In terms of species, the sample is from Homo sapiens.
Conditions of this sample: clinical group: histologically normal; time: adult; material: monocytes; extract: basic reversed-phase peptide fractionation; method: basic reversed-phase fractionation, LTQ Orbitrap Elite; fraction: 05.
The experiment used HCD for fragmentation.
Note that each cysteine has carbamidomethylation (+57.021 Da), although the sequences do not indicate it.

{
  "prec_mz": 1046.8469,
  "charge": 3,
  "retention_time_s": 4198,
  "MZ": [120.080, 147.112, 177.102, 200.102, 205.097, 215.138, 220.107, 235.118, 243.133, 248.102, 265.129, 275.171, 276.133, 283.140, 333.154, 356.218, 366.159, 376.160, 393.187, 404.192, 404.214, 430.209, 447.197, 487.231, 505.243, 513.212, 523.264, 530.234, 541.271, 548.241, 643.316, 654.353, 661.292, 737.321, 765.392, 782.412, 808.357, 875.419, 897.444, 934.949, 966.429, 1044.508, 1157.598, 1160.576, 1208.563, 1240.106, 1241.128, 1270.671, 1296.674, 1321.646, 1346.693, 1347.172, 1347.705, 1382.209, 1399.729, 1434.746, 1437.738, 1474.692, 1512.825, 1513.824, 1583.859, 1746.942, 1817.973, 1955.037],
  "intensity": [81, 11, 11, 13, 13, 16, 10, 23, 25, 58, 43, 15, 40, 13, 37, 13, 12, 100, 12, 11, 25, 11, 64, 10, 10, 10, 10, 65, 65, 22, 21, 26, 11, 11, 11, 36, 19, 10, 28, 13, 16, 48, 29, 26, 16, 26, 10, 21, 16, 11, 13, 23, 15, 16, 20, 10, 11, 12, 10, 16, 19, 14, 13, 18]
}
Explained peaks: immonium F (120.08), y(1) (147.11), internal QA (200.10), internal TI (215.14), a(2) (220.11), internal PH (235.12), internal LE (243.13), b(2) (248.10), y(3) (275.17), internal FQ (276.13), internal LEL (356.22), internal PHM (366.16), b(3) (376.16), internal SAPH (393.19), y(4) (404.21), b(4) (447.20), y(5)-H2O (523.26), b(5)-H2O (530.23), y(5) (541.27), b(5) (548.24), b(6)-H2O (643.32), y(6) (654.35), internal PHMHAY (737.32), y(7)-NH3 (765.39), y(7) (782.41), y(8) (897.44), b(17)++ (934.95), y(9) (1044.51), y(10) (1157.60), y(20)++ (1160.58), y(11) (1270.67), y(24)++ (1346.69), y(25)++ (1382.21), y(12) (1399.73), y(26)-NH3++ (1437.74), y(13) (1512.83), y(13) 13C (1513.82), y(14) (1583.86), y(16) (1817.97), y(17) (1955.04)
Best hit: [Carbamyl]-GFQATISAPHMHAYALELLFDQLHEGAK (0.90)
Modifications: carbamylation on the N-terminus
Calculated mass: 3137.5393 Da
Precursor error: -6.5 ppm
Matched intensity: 74%
Backbone bonds with an ion: 20 of 27
Protein match: Protein-L-isoaspartate(D-aspartate) O-methyltransferase (PCMT1, P22061)
Protein's organism: Homo sapiens
Observed mass: 3137.519 Da
Stretches of unproven order: G1-F2, I6-A8, P9-M11, A13-Y14, G26-A27